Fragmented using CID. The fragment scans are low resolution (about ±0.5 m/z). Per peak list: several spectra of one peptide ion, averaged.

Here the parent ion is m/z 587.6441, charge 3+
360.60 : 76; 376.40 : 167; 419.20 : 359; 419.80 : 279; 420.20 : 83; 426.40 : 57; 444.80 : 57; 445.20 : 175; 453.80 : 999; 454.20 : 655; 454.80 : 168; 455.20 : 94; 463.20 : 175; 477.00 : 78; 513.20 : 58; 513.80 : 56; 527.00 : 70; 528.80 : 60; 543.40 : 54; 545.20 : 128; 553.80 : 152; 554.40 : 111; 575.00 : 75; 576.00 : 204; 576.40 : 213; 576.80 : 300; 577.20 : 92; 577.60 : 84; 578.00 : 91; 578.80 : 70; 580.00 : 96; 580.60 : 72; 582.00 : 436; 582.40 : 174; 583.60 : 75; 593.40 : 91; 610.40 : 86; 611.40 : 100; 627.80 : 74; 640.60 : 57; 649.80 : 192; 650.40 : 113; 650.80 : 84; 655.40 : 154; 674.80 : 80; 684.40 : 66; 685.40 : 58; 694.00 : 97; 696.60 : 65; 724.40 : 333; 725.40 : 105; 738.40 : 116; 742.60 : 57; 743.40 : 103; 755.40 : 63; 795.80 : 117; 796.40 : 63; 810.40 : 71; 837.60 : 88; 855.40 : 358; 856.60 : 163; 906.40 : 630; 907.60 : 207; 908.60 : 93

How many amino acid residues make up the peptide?
A total of 17 residues.

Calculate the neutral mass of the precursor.
Computed: 1759.910 Da. Method: (m/z − 1.00728) × 3.

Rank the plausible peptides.
VAADQGLSLPAQFSTQK, 0.99

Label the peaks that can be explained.
y4 at 463.20 | y6 at 738.40 | y8 at 906.40 | y8^2+ at 453.80 | y10^2+ at 553.80 | y15^2+ at 795.80 | b7 at 655.40 | b9 at 855.40 | b12^2+ at 576.80 | b13^2+ at 649.80 | b9-H2O^2+ at 419.20 | b14-H2O^2+ at 684.40 | y5 or y11^2+ at 610.40 | precursor-H2O^3+ at 582.00 | b9 isotope at 856.60 | y8 isotope at 907.60